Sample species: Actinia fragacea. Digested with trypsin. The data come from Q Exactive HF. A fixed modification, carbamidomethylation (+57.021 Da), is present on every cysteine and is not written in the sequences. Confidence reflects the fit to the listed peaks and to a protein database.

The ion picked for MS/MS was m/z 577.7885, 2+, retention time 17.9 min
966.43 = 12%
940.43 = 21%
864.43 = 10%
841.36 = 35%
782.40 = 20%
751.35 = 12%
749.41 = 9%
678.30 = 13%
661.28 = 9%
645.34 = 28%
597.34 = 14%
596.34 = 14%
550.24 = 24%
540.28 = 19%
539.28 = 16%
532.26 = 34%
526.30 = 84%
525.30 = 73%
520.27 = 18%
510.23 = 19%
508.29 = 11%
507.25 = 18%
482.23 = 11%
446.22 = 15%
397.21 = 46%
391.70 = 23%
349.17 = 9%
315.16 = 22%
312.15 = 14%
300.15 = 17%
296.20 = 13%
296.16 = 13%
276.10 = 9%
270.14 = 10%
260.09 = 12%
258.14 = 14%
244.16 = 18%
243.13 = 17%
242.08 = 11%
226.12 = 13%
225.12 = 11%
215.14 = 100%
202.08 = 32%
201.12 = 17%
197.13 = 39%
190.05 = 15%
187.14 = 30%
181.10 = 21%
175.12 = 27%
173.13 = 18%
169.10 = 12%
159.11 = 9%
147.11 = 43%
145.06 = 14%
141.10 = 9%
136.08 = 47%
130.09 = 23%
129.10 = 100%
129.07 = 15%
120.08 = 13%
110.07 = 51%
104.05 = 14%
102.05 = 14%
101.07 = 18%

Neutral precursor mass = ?
1153.562 Da, the result of (m/z minus 1.00728) times 2.

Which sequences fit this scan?
LTVYQGGSSDK
ID confidence: 99%

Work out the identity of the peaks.
101.07: immonium Q | 129.10: y1-18 | 130.09: y1-17 | 136.08: immonium Y | 147.11: y1 | 187.14: a2 | 197.13: b2-18 | 202.08: int(GGS) | 215.14: b2 | 296.20: b3-18 | 349.17: y3 | 550.24: y6 | 661.28: y7-17 | 678.30: y7 | 841.36: y8 | 940.43: y9

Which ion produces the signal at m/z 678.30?
m/z 678.30 is due to y7, that is, the last 7 residues (QGGSSDK), charge 1+.

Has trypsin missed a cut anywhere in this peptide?
The peptide contains none.

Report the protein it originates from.
ATP synthase F(1) complex subunit delta, mitochondrial (LOC116294842, A0A6P8HT25, Actinia tenebrosa), residues 82 to 92.